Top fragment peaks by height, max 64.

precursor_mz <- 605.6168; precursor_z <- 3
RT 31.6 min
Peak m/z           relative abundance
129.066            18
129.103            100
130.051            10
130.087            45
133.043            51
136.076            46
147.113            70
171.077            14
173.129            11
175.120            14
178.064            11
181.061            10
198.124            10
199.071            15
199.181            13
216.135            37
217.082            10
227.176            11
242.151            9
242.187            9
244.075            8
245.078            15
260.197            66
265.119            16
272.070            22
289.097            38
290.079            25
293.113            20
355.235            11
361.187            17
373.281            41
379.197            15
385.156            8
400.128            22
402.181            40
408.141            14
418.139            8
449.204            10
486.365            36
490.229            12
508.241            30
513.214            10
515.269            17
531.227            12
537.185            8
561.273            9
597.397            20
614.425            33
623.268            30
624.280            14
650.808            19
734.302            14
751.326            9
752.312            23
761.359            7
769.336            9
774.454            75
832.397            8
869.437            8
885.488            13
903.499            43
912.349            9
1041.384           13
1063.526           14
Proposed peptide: SKYEN[+0.9840]EC[+57.0215]EC[+57.0215]QLLLK (confident)
PTMs: deamidation on N5, carbamidomethylation on C7 and carbamidomethylation on C9 | Elemental formula: C76H123N19O28S2 | Monoisotopic mass: 1813.8226 Da | Error: +3.3 ppm | Bonds covered: 12 of 13 | Protein match: Filensin (BFSP1, Q12934) | Species: Homo sapiens | Neutral mass: 1813.829 Da | Order taken from the database: S1-K2
Matched peaks:
129.10 → y1-H2O
774.45 → y6
147.11 → y1
260.20 → y2
133.04 → immonium C(cam)
136.08 → immonium Y
130.09 → y1-NH3
903.50 → y7
373.28 → y3
402.18 → internal-C[+57.0215]QL
289.10 → internal-C[+57.0215]Q
216.14 → b2
486.37 → y4
614.43 → y5
508.24 → b4
623.27 → b5
290.08 → internal-EC[+57.0215]
752.31 → b6
272.07 → internal-EC[+57.0215]-H2O
400.13 → internal-EC[+57.0215]Q-H2O
597.40 → y5-NH3
293.11 → internal-YE
515.27 → internal-C[+57.0215]QLL
361.19 → b3-H2O
265.12 → internal-YE-CO
245.08 → internal-EN[+0.9840]
379.20 → b3
408.14 → internal-YEN[+0.9840]
734.30 → b6-H2O
1063.53 → y8
885.49 → y7-H2O
1041.38 → b8
199.18 → internal-LL-CO
490.23 → b4-H2O
531.23 → internal-EC[+57.0215]QL
355.24 → internal-QLL
227.18 → internal-LL
217.08 → internal-EN[+0.9840]-CO
198.12 → b2-H2O
912.35 → b7
242.19 → y2-H2O
242.15 → internal-QL
537.19 → internal-YEN[+0.9840]E
418.14 → internal-EC[+57.0215]Q

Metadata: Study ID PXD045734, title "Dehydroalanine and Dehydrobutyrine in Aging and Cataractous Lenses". Sample organism: Homo sapiens. Digestion protease: trypsin. Instrument: Q Exactive (fragmentation by HCD).